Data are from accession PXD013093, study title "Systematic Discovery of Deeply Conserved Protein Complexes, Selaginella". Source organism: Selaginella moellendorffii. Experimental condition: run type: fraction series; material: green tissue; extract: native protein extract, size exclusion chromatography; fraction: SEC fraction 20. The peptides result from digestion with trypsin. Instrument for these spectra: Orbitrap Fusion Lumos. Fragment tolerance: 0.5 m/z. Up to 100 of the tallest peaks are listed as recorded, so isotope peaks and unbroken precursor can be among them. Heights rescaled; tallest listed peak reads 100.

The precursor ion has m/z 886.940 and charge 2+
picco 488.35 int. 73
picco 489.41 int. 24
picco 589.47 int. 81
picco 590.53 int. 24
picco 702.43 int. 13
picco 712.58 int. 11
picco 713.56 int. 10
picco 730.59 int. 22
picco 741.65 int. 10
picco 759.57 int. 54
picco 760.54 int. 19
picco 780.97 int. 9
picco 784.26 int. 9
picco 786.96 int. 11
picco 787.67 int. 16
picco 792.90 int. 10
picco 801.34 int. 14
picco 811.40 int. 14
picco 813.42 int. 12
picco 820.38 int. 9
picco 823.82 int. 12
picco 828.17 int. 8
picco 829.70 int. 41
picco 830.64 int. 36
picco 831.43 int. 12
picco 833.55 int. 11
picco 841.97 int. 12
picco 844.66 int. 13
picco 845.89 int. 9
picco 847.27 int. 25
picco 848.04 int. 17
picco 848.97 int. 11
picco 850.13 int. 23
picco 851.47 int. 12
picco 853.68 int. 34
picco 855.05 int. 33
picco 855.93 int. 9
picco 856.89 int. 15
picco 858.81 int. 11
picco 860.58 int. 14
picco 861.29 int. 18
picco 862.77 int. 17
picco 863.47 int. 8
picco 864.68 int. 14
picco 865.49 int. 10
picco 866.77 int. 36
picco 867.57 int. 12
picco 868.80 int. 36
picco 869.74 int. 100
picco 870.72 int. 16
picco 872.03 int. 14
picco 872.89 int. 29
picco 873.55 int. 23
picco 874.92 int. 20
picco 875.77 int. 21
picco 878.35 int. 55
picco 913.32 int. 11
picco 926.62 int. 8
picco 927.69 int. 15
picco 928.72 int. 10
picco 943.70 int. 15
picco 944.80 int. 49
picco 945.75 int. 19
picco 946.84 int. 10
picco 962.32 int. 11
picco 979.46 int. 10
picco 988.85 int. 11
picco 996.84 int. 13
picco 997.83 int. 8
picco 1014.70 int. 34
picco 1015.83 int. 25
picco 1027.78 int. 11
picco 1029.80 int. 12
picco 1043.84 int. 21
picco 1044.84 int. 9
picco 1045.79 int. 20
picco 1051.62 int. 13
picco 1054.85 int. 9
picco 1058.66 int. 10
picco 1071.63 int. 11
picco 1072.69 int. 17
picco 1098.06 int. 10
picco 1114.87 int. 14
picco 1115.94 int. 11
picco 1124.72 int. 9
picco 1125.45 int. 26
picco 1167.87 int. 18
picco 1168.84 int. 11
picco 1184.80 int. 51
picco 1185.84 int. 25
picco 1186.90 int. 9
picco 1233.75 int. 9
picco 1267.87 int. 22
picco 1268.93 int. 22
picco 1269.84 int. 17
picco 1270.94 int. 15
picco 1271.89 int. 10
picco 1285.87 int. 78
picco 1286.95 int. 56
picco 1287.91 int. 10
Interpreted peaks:
488.35	y4
589.47	y5 +T
759.57	y7 +GL
830.64	y8 +A
944.80	y9 +N
1114.87	y11 +AV
730.59	b7
829.70	b8 +V
943.70	b9 +N
1014.70	b10 +A
1071.63	b11 +G
1184.80	b12 +L
1285.87	b13 +T
927.69	y9-17
712.58	b7-18
702.43	y6 or a7
926.62	b9-17 or y9-18
878.35	precursor-18^2
489.41	y4 iso1
590.53	y5 iso1
760.54	y7 iso1
928.72	y9-17 iso1
945.75	y9 iso1
1015.83	b10 iso1
1115.94	y11 iso1
1185.84	b12 iso1
1286.95	b13 iso1
Suggested sequence: TAVEEEAVNAGLTPSER [99%]
PTMs: none
Elemental formula: C73H121N21O30
Cleavages seen: 8 of 16
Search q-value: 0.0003
Protein match: Uncharacterized protein (SELMODRAFT_164833, D8QRL7)
Order not fixed by the main ion series: T1-E6, P14-R17